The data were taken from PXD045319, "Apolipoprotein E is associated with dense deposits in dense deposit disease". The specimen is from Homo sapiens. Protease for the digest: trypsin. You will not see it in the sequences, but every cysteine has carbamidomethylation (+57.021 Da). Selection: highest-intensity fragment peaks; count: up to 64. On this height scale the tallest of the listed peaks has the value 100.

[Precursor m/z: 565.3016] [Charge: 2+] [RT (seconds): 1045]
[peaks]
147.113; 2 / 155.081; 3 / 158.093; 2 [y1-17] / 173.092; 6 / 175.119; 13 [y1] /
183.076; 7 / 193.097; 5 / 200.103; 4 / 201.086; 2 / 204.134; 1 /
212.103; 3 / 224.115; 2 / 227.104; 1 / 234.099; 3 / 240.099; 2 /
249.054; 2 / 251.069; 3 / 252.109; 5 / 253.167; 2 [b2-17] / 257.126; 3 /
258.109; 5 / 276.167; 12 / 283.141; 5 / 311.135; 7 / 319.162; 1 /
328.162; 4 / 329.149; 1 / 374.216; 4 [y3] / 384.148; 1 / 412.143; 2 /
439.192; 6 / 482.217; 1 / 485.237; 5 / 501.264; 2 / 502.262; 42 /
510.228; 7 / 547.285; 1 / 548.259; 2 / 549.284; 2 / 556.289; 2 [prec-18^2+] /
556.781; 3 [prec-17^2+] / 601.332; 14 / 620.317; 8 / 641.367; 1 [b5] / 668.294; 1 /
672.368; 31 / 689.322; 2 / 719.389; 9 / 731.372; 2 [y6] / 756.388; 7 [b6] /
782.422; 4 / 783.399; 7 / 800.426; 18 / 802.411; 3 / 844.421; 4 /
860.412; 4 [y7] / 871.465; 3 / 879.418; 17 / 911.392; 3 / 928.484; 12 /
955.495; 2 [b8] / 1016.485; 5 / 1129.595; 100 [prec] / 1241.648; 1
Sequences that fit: {"LRELEDQAR": "90%"}
Mods: none
Theoretical neutral mass: 1128.5887 Da
Share of listed intensity explained: 32%
Cleavages seen: 5 of 8
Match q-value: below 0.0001
Protein's organism: Homo sapiens
Further peaks fit a co-eluting peptide: EAGAQAVPETR/2 at m/z 564.79, with b2 201.086, b3 258.109, y2 276.167, b4 329.149, y4 502.262, y5 601.332, y6 672.368, y7 800.426, y8 871.465, y9 928.484